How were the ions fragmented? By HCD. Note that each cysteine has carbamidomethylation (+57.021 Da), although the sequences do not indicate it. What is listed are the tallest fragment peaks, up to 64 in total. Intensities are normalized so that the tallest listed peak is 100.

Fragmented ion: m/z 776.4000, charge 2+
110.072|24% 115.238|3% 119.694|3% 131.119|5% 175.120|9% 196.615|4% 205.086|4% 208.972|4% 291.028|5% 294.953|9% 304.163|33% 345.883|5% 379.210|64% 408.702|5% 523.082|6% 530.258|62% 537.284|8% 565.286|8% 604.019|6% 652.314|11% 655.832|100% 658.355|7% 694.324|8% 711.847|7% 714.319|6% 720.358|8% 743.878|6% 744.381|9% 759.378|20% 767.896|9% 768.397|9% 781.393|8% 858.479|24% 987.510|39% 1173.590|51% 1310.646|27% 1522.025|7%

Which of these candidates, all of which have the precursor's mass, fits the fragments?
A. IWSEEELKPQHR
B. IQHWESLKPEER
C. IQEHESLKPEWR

The answer is B, IQHWESLKPEER. Matched b and y ions per candidate: 2 for A, 12 for B and 3 for C.

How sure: almost certain
Identified fragments: {"175.120": "y1", "304.163": "y2", "530.258": "y4", "658.355": "y5", "858.479": "y7", "987.510": "y8", "1173.590": "y9", "1310.646": "y10", "655.832": "y10^2+", "379.210": "b3", "565.286": "b4", "694.324": "b5", "767.896": "precursor-17^2+", "110.072": "Imm-H", "768.397": "precursor-17^2+ M+1"}